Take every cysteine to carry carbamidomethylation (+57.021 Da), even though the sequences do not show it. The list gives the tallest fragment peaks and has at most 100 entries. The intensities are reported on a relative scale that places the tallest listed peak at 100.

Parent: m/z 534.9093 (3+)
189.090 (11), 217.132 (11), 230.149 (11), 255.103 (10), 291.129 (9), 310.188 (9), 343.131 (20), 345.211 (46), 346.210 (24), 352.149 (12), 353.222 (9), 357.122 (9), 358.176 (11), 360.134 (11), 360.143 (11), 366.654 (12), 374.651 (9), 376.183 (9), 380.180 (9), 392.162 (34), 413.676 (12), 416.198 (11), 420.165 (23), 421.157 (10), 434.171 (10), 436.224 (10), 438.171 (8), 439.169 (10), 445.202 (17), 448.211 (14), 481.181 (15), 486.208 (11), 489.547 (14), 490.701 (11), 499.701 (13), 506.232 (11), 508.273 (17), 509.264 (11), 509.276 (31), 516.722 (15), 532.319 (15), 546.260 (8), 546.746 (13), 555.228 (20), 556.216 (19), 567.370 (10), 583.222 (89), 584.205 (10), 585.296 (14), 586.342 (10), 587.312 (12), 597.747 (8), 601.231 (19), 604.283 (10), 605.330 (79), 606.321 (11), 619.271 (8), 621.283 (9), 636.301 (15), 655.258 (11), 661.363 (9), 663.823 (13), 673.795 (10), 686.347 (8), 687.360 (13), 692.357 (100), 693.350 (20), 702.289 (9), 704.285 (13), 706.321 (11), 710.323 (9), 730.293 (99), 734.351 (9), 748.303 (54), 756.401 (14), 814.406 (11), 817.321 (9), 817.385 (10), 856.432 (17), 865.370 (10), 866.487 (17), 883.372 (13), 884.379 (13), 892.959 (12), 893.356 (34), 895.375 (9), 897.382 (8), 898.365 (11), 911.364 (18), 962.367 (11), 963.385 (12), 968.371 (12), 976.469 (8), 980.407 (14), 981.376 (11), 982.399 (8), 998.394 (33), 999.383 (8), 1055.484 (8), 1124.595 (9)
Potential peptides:
* EGNHYFYSPYPTK (0.99)
PTMs: none
Molecular formula: C76H99N17O22
Error: -5.6 ppm
Share of listed intensity explained: 43%
Backbone bonds with an ion: 7 of 12
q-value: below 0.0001
From protein: Dolichyl-diphosphooligosaccharide--protein glycosyltransferase subunit 1 (RPN1, P04843)
Position in protein: 157-169
Neutral mass: 1601.706 Da
Stretches of unproven order: E1-H4, P11-K13
Interpreted peaks: 230.149 = y2-H2O | 345.211 = y3 | 358.176 = int. PYP | 374.651 = b6^2 | 438.171 = b4 | 445.202 = int. SPYP | 499.701 = b8^2 | 508.273 = y4 | 583.222 = b5-H2O | 584.205 = b5-NH3 | 587.312 = y5-H2O | 601.231 = b5 | 605.330 = y5 | 692.357 = y6 | 730.293 = b6-H2O | 748.303 = b6 | 883.372 = a7 | 884.379 = a7 iso1 | 893.356 = b7-H2O | 911.364 = b7 | 981.376 = b8-NH3 | 998.394 = b8

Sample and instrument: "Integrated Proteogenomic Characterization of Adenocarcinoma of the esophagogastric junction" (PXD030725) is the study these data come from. Source organism: Homo sapiens. Proteomic and phosphoproteomic profiling of esophagogastric junction adenocarcinoma tumors and paired normal adjacent tissues from patients. The design supports tumor versus normal adjacent tissue comparisons and comparison of proteomic subtypes among tumors. Sample conditions: material: esophagogastric junction tissue. The proteins had been digested by trypsin. Spectra from autoflex.